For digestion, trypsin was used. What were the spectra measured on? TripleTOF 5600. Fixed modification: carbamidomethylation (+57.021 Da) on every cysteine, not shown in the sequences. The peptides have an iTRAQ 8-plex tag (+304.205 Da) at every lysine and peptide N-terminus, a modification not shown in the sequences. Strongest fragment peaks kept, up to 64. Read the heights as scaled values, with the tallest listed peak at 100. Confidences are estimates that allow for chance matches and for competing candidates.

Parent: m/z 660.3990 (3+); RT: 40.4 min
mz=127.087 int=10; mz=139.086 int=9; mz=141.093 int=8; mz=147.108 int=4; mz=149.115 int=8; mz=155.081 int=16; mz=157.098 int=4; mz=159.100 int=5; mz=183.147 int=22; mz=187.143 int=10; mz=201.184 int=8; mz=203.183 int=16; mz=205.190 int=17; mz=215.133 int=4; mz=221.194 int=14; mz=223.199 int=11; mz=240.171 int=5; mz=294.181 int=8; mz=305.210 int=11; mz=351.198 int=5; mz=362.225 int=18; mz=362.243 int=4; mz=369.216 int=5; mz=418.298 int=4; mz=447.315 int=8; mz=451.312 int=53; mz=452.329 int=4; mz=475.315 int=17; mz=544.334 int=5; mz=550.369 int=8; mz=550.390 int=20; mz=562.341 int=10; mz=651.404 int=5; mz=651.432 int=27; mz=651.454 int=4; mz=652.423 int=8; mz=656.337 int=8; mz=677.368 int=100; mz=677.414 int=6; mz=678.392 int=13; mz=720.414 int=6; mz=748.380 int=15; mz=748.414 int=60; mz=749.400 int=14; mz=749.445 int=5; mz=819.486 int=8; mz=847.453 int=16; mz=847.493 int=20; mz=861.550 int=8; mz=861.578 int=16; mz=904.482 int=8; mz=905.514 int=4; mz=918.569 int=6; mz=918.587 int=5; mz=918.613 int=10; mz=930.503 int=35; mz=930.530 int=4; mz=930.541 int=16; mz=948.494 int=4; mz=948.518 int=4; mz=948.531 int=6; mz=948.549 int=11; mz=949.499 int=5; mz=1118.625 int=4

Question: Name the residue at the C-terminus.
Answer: K, that is, lysine.

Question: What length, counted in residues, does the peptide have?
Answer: The peptide has 14 residues.

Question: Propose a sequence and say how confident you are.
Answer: GLSDAVTIGPITVK
Assignment confidence: secure, 99%
Also possible: none found

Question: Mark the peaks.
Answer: b4 677.368, b5 748.414, y1 451.312, y3 651.432, b6 847.493, y2 550.390, b2 475.315, y5 861.578, internal GP 155.081, tag ion 305.210, b3 562.341, internal GP-CO 127.087, a6 819.486, a2 447.315, b7 948.531, a5 720.414, b3-H2O 544.334, y6 918.587, b9 1118.625, b7-H2O 930.530

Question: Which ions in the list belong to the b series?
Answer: b2, b3, b4, b5, b6, b7 and b9.